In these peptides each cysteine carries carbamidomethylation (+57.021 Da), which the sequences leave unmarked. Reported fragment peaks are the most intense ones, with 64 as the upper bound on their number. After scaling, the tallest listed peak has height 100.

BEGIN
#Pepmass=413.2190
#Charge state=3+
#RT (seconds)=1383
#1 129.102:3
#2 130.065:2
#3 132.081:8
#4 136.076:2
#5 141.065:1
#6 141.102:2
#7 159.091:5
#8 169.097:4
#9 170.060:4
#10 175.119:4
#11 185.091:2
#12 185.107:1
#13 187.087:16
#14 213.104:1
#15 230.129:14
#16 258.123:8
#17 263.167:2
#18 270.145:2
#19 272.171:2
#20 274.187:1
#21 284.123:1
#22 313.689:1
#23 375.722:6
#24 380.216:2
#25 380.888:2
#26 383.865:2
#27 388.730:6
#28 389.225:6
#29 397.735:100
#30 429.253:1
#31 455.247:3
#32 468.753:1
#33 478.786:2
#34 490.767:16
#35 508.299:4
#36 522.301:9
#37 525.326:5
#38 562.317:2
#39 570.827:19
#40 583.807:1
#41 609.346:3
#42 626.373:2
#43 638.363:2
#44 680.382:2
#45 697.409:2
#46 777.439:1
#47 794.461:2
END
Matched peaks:
y1	175.12
y2	272.17
y4	525.33
y4++	263.17
y5	626.37
y5++	313.69
y6	697.41
y7	794.46
y7++	397.74
y8++	455.25
y9++	490.77
y10++	583.81
b2	258.12
y4-NH3	508.30
y5-NH3	609.35
y6-NH3	680.38
y7-NH3	777.44
y7-H2O++	388.73
y7-NH3++	389.23
a2	230.13
int. PA-CO	141.10
int. PA	169.10
int. PAT	270.15
int. ADP	284.12
W immonium	159.09
Proposed peptide: AWADPATPRPR
Confidence in the match: almost certain
Intensity explained: 69%
Bond coverage: 9 of 10
Observed mass: 1236.635 Da
Residues whose order the peaks leave open: P8-R9

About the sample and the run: The sample: run type: standard. Fragmentation = HCD. No biological sample was used; the peptides were synthesised.